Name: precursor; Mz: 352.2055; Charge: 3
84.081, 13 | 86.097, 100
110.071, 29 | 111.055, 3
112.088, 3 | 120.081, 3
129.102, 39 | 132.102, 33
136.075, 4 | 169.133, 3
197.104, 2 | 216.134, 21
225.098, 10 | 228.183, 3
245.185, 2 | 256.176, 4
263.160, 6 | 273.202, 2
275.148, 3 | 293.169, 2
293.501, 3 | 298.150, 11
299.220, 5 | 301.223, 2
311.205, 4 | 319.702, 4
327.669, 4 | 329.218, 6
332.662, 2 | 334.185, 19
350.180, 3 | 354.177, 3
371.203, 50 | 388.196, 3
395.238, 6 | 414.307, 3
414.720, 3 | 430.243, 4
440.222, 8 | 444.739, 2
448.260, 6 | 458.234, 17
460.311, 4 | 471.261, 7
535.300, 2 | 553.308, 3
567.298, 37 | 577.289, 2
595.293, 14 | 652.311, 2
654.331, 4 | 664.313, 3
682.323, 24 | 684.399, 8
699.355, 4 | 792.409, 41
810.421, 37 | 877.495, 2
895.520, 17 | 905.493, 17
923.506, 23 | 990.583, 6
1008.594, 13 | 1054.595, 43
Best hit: RVDSHSKIL
Reliability: 99%
Chemical formula: C45H79N15O14 | Precursor mass error: +1.5 ppm | Backbone bonds with an ion: 7 of 8 | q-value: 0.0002 | Species: Homo sapiens | Stretches of unproven order: R1-V2
Peak annotations: 84.081 -> imm K-NH3, 86.097 -> imm L/I, 110.071 -> imm H, 112.088 -> imm R-NH3, 120.081 -> b2-NH3++, 132.102 -> y1, 197.104 -> int(SH-CO), 216.134 -> int(SK), 225.098 -> int(SH), 228.183 -> a2, 245.185 -> y2, 256.176 -> b2, 298.150 -> b5++, 311.205 -> int(SKI-H2O), 329.218 -> int(SKI), 332.662 -> b6-H2O++, 354.177 -> b3-NH3, 371.203 -> b3, 430.243 -> a4, 440.222 -> b4-H2O, 458.234 -> b4, 460.311 -> y4, 567.298 -> a5, 595.293 -> b5, 654.331 -> a6, 664.313 -> b6-H2O, 682.323 -> b6, 684.399 -> y6, 792.409 -> b7-H2O, 810.421 -> b7, 905.493 -> b8-H2O, 923.506 -> b8, 1054.595 -> p

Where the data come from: Source organism: Homo sapiens. The sample: extract: MHC class I immunoprecipitated peptides. Prep note: protease digestion skipped. Run on orbitrap.